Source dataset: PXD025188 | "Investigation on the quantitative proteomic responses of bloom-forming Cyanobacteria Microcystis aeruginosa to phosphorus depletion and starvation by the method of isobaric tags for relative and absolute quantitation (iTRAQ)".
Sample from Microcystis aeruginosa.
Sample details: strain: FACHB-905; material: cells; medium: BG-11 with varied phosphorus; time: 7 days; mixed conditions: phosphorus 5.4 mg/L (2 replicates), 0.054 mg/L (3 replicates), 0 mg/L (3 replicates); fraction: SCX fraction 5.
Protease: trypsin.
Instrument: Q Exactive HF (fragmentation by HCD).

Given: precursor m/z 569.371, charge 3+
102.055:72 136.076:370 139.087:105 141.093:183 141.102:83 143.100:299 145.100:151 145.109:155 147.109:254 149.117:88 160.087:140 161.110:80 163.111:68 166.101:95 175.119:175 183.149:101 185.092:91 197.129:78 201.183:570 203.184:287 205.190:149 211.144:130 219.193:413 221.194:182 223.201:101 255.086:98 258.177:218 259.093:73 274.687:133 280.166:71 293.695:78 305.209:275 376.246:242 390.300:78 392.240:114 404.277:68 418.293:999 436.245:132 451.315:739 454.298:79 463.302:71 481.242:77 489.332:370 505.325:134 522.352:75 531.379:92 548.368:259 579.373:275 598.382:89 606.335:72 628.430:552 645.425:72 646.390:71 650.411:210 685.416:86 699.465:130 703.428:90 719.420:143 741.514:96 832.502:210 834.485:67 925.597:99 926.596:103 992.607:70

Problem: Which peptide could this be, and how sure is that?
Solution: [iTRAQ8plex]-LPIITTIAGAK[iTRAQ8plex]
Confidence: firm, 99%
Not ruled out: none close

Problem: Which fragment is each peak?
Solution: 418.293 [b1], 451.315 [y1], 628.430 [b3], 579.373 [y3], 305.209 [tag ion], 650.411 [y4], 505.325 [y2-NH3], 926.596 [b6-H2O isotope], 925.597 [b6-H2O], 741.514 [b4], 390.300 [a1], 522.352 [y2]

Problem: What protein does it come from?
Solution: Carbamoyl phosphate synthase large chain (pyrA, B0JWX7), residues 1047 to 1057.

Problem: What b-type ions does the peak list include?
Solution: b1, b3 and b4.

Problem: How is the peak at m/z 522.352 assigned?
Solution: The ion observed at m/z 522.352 is y2. It represents the last 2 residues (AK), charge 1+.